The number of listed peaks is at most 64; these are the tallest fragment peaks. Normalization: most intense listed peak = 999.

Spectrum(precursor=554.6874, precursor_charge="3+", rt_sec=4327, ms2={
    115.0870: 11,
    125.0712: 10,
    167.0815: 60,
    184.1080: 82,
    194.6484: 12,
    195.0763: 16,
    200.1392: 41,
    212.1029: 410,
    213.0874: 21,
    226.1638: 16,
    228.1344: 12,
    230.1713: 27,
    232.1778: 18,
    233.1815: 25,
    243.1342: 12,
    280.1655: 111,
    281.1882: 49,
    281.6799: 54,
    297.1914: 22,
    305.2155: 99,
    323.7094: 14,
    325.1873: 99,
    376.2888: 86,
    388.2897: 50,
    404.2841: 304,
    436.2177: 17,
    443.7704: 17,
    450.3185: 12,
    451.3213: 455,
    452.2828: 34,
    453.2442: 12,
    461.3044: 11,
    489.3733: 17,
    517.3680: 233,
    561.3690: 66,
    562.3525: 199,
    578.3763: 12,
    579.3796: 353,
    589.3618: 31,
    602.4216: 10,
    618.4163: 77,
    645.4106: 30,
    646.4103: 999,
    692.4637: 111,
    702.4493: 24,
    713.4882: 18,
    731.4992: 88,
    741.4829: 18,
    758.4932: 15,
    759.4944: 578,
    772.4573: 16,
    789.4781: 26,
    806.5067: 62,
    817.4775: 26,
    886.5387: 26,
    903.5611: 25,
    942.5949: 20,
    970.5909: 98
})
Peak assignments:
* 451.3213 = y1 +K[+304.2071]
* 226.1638 = y1(2+)
* 579.3796 = y2 +Q
* 692.4637 = y3 +I
* 806.5067 = y4 +N
* 903.5611 = y5 +P
* 452.2828 = y5(2+)
* 404.2841 = b1 +[+304.2071]-V
* 517.3680 = b2 +I
* 646.4103 = b3 +E
* 759.4944 = b4 +L
* 970.5909 = b6 +PN
* 561.3690 = y2-H2O
* 562.3525 = y2-NH3
* 281.6799 = y2-NH3(2+)
* 789.4781 = y4-NH3
* 886.5387 = y5-NH3
* 443.7704 = y5-NH3(2+)
* 741.4829 = b4-H2O
* 376.2888 = a1
* 489.3733 = a2
* 618.4163 = a3
* 731.4992 = a4
* 942.5949 = a6
* 184.1080 = internal PN-CO
* 200.1392 = internal NI-CO
* 212.1029 = internal PN
* 228.1344 = internal NI
* 243.1342 = internal IE
* 325.1873 = internal LPN
* 453.2442 = internal PNIQ
* 305.2155 = cleaved tag
Rank 1: [+304.2071]-VIELPNIQK[+304.2071] (firm)
Modifications: a TMTpro tag on the N-terminus and a TMTpro tag on K9; Precursor mass error: +1.9 ppm; Cleavages seen: 8 of 8; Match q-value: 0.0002

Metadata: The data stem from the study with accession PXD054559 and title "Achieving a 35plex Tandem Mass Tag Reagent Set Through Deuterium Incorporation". Species: Homo sapiens. Conditions of this sample: material: cells. The digestion used trypsin. Fragmentation by HCD.